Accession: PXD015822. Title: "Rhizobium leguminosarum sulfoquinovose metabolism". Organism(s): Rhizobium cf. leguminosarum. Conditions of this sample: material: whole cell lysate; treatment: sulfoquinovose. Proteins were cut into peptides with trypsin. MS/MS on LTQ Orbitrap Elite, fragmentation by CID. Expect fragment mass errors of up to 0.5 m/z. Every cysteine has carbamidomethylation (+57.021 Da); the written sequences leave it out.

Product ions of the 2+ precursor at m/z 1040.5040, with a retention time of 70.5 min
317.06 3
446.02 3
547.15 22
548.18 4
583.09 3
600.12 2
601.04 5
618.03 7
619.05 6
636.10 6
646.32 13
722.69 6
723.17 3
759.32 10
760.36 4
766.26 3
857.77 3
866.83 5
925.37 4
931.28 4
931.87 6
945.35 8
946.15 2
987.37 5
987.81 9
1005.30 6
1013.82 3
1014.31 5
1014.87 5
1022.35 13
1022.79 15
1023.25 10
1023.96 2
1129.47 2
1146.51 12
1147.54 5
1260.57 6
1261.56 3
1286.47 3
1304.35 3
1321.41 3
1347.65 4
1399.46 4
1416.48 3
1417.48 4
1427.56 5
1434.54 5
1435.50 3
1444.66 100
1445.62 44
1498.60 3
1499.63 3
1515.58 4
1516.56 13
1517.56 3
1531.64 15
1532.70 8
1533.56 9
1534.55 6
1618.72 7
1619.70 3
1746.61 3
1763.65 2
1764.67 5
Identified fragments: [(317.06, "y3"), (446.02, "y4"), (547.15, "y5"), (548.18, "y5 M+1"), (636.10, "b6"), (646.32, "y6"), (722.69, "y13++"), (759.32, "y7"), (760.36, "y7 M+1"), (766.26, "y14++"), (866.83, "y16++"), (931.28, "y17++"), (945.35, "y8"), (946.15, "y8 M+1"), (1129.47, "y10-NH3"), (1146.51, "y10"), (1147.54, "y10 M+1"), (1260.57, "y11"), (1261.56, "y11 M+1"), (1304.35, "b12-NH3"), (1321.41, "b12"), (1347.65, "y12"), (1416.48, "b13-H2O"), (1417.48, "b13-NH3"), (1427.56, "y13-NH3"), (1434.54, "b13"), (1435.50, "b13 M+1"), (1444.66, "y13"), (1445.62, "y13 M+1"), (1515.58, "b14-H2O"), (1516.56, "b14-NH3"), (1517.56, "b14-NH3 M+1"), (1531.64, "y14"), (1532.70, "y14 M+1"), (1533.56, "b14"), (1534.55, "b14 M+1"), (1618.72, "y15"), (1619.70, "y15 M+1"), (1746.61, "b16-NH3"), (1763.65, "b16")]
Peptide matches: {"AFENSSPSNNSWLVTEGIK": "confident, 99%"}
Modified residues: none
Molecular formula: C91H138N24O32
Theoretical neutral mass: 2078.9909 Da
Intensity explained: 74%